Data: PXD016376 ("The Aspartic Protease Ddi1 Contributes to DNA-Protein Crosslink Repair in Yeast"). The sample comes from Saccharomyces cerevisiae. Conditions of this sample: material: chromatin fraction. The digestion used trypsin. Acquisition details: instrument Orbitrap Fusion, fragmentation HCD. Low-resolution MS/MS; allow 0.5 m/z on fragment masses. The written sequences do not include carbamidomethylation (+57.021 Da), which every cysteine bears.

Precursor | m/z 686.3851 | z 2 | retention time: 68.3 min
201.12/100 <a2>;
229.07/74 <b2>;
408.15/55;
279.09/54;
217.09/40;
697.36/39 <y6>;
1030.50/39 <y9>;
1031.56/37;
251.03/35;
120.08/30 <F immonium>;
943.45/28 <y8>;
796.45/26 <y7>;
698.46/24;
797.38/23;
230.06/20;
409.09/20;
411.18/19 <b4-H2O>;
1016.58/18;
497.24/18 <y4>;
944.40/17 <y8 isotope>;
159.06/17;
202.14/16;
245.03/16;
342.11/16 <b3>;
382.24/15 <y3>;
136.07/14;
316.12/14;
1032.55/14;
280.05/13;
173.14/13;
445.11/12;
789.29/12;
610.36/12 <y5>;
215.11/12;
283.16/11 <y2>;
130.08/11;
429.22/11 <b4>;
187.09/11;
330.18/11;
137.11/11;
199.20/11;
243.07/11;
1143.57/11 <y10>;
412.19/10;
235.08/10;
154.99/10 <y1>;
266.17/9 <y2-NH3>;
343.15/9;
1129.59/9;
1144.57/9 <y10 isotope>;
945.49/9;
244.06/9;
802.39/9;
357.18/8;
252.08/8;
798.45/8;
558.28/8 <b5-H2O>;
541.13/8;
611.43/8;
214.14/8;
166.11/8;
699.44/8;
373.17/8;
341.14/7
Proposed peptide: DIISFVSLDVQK[+8.0142]
Confidence: 99%
Other contenders: n/a
Elemental formula: C56[13C]6H102N12[15N]2O20
Theoretical neutral mass: 1370.7537 Da
Cleavages seen: 10 of 11
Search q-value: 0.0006
Observed mass: 1370.756 Da
Stretches of unproven order: D1-I2